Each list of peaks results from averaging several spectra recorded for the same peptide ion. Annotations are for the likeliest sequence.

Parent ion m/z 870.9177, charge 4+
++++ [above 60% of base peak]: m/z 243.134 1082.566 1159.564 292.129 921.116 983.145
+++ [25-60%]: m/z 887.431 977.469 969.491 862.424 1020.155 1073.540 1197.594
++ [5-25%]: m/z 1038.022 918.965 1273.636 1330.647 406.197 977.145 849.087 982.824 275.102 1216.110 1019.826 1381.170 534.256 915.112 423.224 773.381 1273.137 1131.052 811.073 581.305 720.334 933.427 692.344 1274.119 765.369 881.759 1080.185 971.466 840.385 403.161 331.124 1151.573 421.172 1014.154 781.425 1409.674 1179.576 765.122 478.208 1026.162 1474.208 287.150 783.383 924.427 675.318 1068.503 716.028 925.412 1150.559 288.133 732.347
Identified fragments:
m/z 243.134: b(2)
m/z 288.133: WT internal
m/z 292.129: YQ internal
m/z 331.124: TN[Deamidated]N internal
m/z 403.161: WTN[Deamidated] internal
m/z 406.197: b(3)
m/z 421.172: EYQ internal
m/z 478.208: YQW internal
m/z 534.256: b(4)
m/z 581.305: y(5)
m/z 692.344: y(19)^3
m/z 716.028: y(20)^3
m/z 720.334: b(5)
m/z 773.381: y(22)^3
m/z 781.425: y(7)
m/z 811.073: y(23)^3
m/z 849.087: y(24)^3
m/z 862.424: y(16)^2
m/z 887.431: y(25)^3
m/z 918.965: y(17)^2
m/z 921.116: y(26)^3
m/z 969.491: y(18)^2
m/z 983.145: y(27)^3
m/z 1038.022: y(19)^2
m/z 1073.540: y(20)^2
m/z 1080.185: y(29)^3
m/z 1082.566: y(10)
m/z 1131.052: y(21)^2
m/z 1150.559: y(22)-H2O^2
m/z 1159.564: y(22)^2
m/z 1179.576: y(11)-H2O
m/z 1197.594: y(11)
m/z 1216.110: y(23)^2
m/z 1273.137: y(24)^2
m/z 1273.636: y(24)^2 isotope
m/z 1274.119: y(24)^2 2nd isotope
m/z 1330.647: y(25)^2
m/z 1381.170: y(26)^2
m/z 1409.674: y(13)
m/z 1474.208: y(27)^2
Proposed sequence: LEYQWTN[Deamidated]NIGDAHTIGTRPDN[Deamidated]GMLSLGVSYR
Probability correct: 60%
Lower-ranked matches: LEYQWTNN[Deamidated]IGDAHTIGTRPDN[Deamidated]GMLSLGVSYR 35%
Protein match: Outer membrane protein A (ompA, P0A910)
Residues: 160-190
Species: Escherichia coli

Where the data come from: The sample was prepared from Escherichia coli. Fragmentation | HCD.